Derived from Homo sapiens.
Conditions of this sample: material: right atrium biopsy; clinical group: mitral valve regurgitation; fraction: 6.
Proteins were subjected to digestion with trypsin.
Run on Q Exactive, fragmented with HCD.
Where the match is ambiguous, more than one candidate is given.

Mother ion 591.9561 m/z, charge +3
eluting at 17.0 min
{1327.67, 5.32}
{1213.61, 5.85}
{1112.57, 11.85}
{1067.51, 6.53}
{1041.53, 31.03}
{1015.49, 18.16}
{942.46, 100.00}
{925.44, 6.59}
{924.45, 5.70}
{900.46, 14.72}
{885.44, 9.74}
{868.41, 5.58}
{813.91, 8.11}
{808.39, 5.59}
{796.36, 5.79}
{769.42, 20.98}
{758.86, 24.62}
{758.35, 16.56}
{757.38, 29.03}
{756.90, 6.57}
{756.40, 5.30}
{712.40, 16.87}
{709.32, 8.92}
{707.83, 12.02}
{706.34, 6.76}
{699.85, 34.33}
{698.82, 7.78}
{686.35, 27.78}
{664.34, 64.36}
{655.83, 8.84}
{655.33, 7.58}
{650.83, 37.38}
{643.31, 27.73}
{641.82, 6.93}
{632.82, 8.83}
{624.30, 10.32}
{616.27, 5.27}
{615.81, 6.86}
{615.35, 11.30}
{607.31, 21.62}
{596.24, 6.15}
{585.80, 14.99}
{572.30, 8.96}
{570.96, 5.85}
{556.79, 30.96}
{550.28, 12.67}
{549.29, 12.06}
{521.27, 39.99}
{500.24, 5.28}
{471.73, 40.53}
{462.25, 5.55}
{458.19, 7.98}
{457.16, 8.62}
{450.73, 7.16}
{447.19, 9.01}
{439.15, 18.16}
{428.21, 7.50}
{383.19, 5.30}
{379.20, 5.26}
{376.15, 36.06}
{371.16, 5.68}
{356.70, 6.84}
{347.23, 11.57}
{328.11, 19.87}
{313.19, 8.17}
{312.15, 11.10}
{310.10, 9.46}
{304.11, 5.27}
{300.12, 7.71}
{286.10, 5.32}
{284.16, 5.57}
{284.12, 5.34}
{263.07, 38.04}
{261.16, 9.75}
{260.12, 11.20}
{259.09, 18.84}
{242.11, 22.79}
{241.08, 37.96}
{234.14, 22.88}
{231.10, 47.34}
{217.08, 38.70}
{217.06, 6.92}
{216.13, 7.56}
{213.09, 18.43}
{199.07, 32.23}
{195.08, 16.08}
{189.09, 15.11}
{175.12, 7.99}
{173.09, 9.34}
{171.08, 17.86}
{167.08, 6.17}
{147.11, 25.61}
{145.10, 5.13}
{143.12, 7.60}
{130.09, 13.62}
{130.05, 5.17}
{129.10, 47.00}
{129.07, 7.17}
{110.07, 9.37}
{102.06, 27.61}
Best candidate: M[Oxidation]DLAPSKDMGPPKENK
Assignment confidence: secure, 99%
Elemental formula: C74H124N20O26S2 | Calculated mass: 1772.8437 Da | Precursor mass error: +1.6 ppm | Matched intensity: 33% | Cleavages seen: 13 of 15 | Protein: Microtubule-associated protein 4 (MAP4, P27816) | Organism: Homo sapiens | Order taken from the database: P12-E14
Peaks accounted for:
m/z 102.06: Imm-E
m/z 129.10: y1-H2O
m/z 130.09: y1-NH3
m/z 147.11: y1
m/z 199.07: b2-CH4SO
m/z 261.16: y2
m/z 263.07: b2
m/z 312.15: b3-CH4SO
m/z 313.19: internal PSK
m/z 356.70: y6²⁺
m/z 376.15: b3
m/z 383.19: b4-CH4SO
m/z 428.21: internal PSKD
m/z 447.19: b4
m/z 450.73: y8²⁺
m/z 572.30: y10²⁺
m/z 615.35: y5
m/z 615.81: y11²⁺
m/z 616.27: internal PSKDMG
m/z 655.33: y12-H2O²⁺
m/z 655.83: y12-NH3²⁺
m/z 664.34: y12²⁺
m/z 699.85: y13²⁺
m/z 712.40: y6
m/z 756.40: y14²⁺
m/z 756.90: y14²⁺ M+1
m/z 769.42: y7
m/z 813.91: y15²⁺
m/z 900.46: y8
m/z 1015.49: y9
m/z 1327.67: y12
Likely co-fragmented peptide: EESESTAVGQAHSDISK, 3+, precursor 592.28. Ions: y2 234.14, b2 259.09, y3 347.23, y4 462.25, y5 549.29, y6 686.35, y7 757.38, y8 885.44, y9 942.46, y10 1041.53, y11 1112.57, y12 1213.61